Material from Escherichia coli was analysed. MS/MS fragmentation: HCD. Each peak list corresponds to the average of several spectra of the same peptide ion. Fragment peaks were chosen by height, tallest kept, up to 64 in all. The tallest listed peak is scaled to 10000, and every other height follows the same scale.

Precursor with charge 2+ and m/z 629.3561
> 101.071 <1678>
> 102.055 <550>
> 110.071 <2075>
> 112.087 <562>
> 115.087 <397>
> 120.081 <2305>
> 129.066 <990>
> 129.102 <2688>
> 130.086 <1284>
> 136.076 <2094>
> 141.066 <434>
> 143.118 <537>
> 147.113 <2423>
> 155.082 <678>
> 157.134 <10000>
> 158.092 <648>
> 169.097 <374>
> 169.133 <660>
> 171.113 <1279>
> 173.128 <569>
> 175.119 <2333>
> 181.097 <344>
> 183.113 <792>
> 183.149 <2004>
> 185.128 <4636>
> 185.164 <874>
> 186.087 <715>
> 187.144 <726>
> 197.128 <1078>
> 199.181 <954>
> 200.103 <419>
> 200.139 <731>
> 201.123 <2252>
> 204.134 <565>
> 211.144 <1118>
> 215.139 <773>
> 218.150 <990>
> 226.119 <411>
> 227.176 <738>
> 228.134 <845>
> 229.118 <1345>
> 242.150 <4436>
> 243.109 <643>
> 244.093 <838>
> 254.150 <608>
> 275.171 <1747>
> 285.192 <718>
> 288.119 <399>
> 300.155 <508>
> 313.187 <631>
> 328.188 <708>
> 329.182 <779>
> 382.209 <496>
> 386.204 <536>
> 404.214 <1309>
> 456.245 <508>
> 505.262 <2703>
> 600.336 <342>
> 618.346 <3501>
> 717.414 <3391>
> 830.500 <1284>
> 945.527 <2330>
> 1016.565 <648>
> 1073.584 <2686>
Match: ALGAN(deam)LVLTEGAK
Estimated confidence: high, 99%
Modified residues: deamidation on N5 | Formula: C55H96N14O19 | Calculated mass: 1256.6976 Da | Matched intensity: 71% | Backbone bonds with an ion: 11 of 12 | Organism: Escherichia coli
Peak annotations:
| m/z | ion |
|---|---|
| 101.071 | internal-GA-CO |
| 102.055 | Imm-E |
| 129.066 | internal-GA |
| 129.102 | y_1-H2O |
| 130.086 | y_1-NH3 |
| 143.118 | internal-LG-CO |
| 147.113 | y_1 |
| 157.134 | a_2 |
| 171.113 | internal-LG |
| 185.128 | b_2 |
| 187.144 | internal-LT-CO |
| 197.128 | internal-LT-H2O |
| 200.139 | y_2-H2O |
| 201.123 | y_2-NH3 |
| 215.139 | internal-LT |
| 218.150 | y_2 |
| 229.118 | internal-N(deam)L |
| 242.150 | b_3 |
| 244.093 | internal-GAN(deam) |
| 275.171 | y_3 |
| 285.192 | a_4 |
| 288.119 | internal-TEG |
| 300.155 | internal-AN(deam)L |
| 313.187 | b_4 |
| 328.188 | internal-N(deam)LV |
| 386.204 | y_4-H2O |
| 404.214 | y_4 |
| 505.262 | y_5 |
| 600.336 | y_6-H2O |
| 618.346 | y_6 |
| 717.414 | y_7 |
| 830.500 | y_8 |
| 945.527 | y_9 |
| 1016.565 | y_10 |
| 1073.584 | y_11 |